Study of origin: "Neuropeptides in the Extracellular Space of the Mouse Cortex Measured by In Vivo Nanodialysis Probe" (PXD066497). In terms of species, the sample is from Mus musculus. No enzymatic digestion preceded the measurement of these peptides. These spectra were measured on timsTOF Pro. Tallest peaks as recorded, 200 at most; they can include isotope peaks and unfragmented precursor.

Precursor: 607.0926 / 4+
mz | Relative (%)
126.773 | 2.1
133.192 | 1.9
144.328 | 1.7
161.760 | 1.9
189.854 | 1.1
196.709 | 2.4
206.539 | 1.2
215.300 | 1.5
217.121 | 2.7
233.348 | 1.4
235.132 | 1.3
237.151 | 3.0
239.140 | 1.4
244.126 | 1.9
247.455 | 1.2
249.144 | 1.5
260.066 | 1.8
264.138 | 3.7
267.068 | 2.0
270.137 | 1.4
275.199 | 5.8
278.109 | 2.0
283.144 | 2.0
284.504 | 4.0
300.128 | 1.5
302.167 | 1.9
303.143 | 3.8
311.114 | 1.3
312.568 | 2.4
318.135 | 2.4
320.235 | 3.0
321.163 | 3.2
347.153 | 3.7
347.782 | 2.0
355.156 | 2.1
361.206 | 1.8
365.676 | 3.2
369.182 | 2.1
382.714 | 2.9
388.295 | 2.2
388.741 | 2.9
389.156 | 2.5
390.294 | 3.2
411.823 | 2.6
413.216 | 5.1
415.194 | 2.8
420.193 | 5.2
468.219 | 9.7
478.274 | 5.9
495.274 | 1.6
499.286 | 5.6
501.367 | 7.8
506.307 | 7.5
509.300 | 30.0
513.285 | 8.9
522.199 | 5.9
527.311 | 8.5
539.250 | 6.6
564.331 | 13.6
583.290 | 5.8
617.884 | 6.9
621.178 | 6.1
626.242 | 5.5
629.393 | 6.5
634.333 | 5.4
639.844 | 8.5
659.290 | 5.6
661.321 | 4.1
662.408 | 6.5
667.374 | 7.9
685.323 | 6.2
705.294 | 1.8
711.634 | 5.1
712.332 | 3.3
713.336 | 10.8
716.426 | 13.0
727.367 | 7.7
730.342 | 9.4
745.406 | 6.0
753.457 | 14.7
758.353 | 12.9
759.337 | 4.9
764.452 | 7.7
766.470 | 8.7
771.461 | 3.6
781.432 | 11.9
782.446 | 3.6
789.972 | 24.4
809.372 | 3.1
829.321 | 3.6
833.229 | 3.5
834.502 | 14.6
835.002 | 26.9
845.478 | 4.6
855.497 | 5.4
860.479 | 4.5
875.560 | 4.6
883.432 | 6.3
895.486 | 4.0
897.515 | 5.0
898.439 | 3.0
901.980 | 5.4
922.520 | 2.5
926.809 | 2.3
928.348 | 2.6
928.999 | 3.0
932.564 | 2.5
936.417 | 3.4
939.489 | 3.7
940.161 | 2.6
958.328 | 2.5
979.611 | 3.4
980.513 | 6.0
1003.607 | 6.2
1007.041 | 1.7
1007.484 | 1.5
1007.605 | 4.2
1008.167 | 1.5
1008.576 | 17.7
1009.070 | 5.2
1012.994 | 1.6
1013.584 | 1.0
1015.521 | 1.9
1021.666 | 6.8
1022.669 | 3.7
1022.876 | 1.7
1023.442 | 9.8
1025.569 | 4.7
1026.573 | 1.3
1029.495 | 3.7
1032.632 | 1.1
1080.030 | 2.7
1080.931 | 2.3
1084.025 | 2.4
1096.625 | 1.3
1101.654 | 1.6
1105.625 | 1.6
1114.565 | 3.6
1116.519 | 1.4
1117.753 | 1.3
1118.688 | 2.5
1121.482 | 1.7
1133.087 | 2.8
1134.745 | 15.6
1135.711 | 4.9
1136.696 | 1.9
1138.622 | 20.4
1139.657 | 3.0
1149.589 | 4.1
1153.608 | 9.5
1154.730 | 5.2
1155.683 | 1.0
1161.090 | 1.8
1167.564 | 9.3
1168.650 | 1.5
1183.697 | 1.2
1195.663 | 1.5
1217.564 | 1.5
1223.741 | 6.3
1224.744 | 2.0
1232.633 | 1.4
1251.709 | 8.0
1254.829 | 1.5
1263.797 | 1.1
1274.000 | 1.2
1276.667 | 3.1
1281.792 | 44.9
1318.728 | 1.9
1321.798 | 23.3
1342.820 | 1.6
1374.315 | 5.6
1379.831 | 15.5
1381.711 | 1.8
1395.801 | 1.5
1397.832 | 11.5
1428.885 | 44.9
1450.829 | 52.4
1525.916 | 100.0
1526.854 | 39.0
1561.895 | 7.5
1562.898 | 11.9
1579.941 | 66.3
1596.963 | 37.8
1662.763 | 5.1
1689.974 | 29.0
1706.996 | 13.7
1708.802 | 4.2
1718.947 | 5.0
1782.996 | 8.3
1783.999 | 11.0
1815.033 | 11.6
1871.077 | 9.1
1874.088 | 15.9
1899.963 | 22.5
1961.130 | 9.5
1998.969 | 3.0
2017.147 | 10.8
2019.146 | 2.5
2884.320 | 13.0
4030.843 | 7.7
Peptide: VYFGSGFAAPFFIVRHQLLKK
P(correct): 0.90
Modified residues: none
Elemental formula: C120H177N29O25
Calculated mass: 2424.3470 Da
Precursor mass error: -2.4 ppm
Bond coverage: 11 of 20
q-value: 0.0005
Marked peaks:
y3	388.295
y4	501.367
b7	758.353
y14++	834.502
y14++ isotope	835.002
y18++	1008.576
y18++ isotope	1009.070
y8	1021.666
y8 isotope	1022.669
y9	1134.745
y10	1281.792
y11	1428.885
y12	1525.916
y13-NH3	1579.941
y13	1596.963
y15	1815.033